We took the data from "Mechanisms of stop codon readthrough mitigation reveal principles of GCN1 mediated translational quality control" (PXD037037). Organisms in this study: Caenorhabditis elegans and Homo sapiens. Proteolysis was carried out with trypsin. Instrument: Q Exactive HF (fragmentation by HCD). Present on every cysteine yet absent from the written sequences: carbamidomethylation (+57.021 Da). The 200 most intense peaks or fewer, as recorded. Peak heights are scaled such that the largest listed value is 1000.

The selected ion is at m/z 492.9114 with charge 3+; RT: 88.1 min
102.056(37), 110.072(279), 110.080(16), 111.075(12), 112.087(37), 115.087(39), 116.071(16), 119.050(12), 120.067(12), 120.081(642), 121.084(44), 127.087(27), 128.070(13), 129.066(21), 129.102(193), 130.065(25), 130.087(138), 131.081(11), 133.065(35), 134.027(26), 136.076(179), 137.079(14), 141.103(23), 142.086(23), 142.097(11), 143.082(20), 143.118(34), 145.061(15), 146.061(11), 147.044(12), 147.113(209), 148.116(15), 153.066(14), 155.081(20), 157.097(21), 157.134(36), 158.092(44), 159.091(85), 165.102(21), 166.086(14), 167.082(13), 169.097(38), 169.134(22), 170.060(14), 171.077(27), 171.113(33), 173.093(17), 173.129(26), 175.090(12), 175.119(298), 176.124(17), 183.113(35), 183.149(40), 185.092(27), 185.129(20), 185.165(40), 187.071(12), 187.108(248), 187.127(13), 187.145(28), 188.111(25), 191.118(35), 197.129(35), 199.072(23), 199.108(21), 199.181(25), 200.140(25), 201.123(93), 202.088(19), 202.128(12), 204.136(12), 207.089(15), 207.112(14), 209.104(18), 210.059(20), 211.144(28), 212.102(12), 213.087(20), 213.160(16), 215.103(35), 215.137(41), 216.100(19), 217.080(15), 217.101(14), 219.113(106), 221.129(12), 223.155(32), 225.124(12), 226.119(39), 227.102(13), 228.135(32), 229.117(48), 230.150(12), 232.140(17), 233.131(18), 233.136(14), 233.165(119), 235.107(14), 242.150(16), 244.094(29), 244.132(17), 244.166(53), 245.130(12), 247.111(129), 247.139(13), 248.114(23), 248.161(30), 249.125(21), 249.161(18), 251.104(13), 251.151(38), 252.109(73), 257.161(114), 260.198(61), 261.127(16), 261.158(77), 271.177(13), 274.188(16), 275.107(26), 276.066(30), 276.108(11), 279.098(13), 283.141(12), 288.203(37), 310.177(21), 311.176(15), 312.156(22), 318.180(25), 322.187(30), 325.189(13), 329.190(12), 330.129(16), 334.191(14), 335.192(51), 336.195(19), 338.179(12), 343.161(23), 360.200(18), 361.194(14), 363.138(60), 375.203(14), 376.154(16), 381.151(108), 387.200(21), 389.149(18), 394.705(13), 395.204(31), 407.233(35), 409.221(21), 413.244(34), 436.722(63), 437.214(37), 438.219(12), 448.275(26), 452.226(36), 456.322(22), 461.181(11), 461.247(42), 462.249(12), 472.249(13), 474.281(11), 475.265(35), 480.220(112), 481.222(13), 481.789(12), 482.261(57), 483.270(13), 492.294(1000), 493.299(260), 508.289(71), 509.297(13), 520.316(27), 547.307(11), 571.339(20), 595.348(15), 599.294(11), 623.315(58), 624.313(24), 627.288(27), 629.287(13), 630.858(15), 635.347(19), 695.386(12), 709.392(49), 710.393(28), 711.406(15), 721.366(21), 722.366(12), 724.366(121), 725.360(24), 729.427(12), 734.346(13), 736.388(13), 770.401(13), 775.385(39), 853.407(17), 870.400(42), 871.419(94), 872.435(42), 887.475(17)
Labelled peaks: 147.113 (y1) | 260.198 (y2) | 407.233 (y3) | 520.316 (y4) | 635.347 (y5) | 736.388 (y6) | 252.109 (b2) | 381.151 (b3) | 480.220 (b4) | 627.288 (b5) | 129.102 (y1-H2O) | 130.087 (y1-NH3) | 456.322 (y4-CH4SO) | 363.138 (b3-H2O) | 452.226 (a4) | 599.294 (a5) | 343.161 (internal NEV) | 376.154 (internal DIM[+15.9949]) | 102.056 (Imm-E) | 110.072 (Imm-H) | 120.081 (Imm-F) | 111.075 (Imm-H M+1) | 121.084 (Imm-F M+1) | 148.116 (y1 M+1) | 481.222 (b4 M+1)
Proposed sequence: HNEVFNTDIM[+15.9949]LK
Confidence: secure, 99%
Formula: C64H101N17O21S
Bond coverage: 10 of 11
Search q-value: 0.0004
Source protein: NAD(P) transhydrogenase, mitochondrial (nnt-1, Q18031)
Species: Caenorhabditis elegans